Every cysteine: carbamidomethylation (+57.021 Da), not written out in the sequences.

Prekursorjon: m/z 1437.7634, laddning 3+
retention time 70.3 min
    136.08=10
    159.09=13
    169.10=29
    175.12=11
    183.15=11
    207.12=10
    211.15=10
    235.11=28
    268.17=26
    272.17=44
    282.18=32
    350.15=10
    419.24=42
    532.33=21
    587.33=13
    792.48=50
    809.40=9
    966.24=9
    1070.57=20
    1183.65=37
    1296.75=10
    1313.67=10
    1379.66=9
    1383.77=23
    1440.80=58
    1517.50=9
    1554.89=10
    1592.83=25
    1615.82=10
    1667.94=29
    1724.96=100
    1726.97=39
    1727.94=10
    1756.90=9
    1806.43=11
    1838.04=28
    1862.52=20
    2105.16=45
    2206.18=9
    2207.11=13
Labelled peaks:
  1724.96 y16
  1440.80 y12
  792.48 y6
  272.17 y2
  419.24 y3
  1183.65 y9
  282.18 int PAI
  169.10 int AP
  1667.94 y15
  235.11 b2
  1838.04 y17
  268.17 int GPI
  1383.77 y11
  532.33 y4
  1070.57 y8
  159.09 imm. W
  587.33 b6
  175.12 y1
  183.15 int PI-CO
  136.08 imm. Y
  211.15 int PI
  1296.75 y10
  1313.67 b24-NH3 2+
  350.15 int YW
  207.12 a2
Proposed peptides:
1. SFAPAILTGNFTN[Deamidated]HWVYWVGPIIGGGLGSLLYDFLLFPR at M+1 (0.40)
2. SFAPAILTGN[Deamidated]FTNHWVYWVGPIIGGGLGSLLYDFLLFPR at M+1 (0.35)
3. SFAPAILTGN[Deamidated]FTN[Deamidated]HWVYWVGPIIGGGLGSLLYDFLLFPR (0.10)
Taxon: Homo sapiens

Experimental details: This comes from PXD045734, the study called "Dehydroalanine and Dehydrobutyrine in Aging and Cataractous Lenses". Source species: Homo sapiens. Conditions of this sample: material: lens fiber cells; extract: urea-insoluble fraction. The proteins were cleaved with trypsin. For these measurements the instrument was Q Exactive and fragmentation was done by HCD.